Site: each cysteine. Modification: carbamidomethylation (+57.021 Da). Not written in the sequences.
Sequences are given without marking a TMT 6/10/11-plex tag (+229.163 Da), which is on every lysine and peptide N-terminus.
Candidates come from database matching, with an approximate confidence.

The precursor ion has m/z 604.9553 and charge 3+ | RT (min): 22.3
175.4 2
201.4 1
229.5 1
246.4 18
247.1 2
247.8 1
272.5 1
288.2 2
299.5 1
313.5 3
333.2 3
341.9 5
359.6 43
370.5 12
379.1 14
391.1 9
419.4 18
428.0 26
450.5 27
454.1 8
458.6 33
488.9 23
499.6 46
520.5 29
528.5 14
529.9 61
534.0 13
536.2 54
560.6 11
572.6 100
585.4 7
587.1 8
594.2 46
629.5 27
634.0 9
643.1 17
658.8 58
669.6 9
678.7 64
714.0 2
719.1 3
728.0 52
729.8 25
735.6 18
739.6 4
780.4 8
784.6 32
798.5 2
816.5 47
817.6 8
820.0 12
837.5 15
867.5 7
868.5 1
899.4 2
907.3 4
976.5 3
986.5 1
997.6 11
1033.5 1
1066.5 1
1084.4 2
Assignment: TQS[Phospho]PGGCSAEAVLAR - highly likely; alternatively T[Phospho]QSPGGCSAEAVLAR - less likely
Same sequence; the site is what is uncertain.
Mods: phosphorylation on S3
Chemical formula: C68[13C]4H123N21[15N]O28PS
Calculated monoisotopic mass: 1811.8440 Da
Precursor mass error: +0.0 ppm
Matched intensity: 66%
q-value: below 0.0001
From protein: Protein HEXIM2 (HEXIM2, Q96MH2)
Residues: 74-88
Protein's organism: Homo sapiens
Fragment matches, taking the likeliest candidate:
* 572.6 = precursor-H3PO4 3+
* 658.8 = y6
* 728.0 = b12 2+
* 816.5 = y8
* 499.6 = b7 2+
* 594.2 = b10-H3PO4 2+ or y12 2+
* 359.6 = y3
* 458.6 = y4
* 784.6 = b13 2+
* 450.5 = b7-H3PO4 2+
* 729.8 = y7
* 488.9 = y9 2+
* 419.4 = b6 2+
* 735.6 = b13-H3PO4 2+
* 246.4 = y2
* 643.1 = b10 2+
* 837.5 = b6
* 528.5 = b3-H3PO4
* 534.0 = b8-H2O 2+
* 820.0 = b14 2+
* 997.6 = b7
* 634.0 = b10-H2O 2+
* 391.1 = b5 2+
* 780.4 = b5
* 817.6 = y8 iso1
* 341.9 = b5-H3PO4 2+
* 739.6 = b6-H3PO4
* 719.1 = b12-H2O 2+
* 313.5 = b4-H3PO4 2+

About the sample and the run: In terms of species, the sample is from Homo sapiens. Proteolysis was carried out with trypsin. Measurements were performed with Orbitrap Fusion Lumos as the instrument. MS2 resolution: low (0.5 m/z tolerance).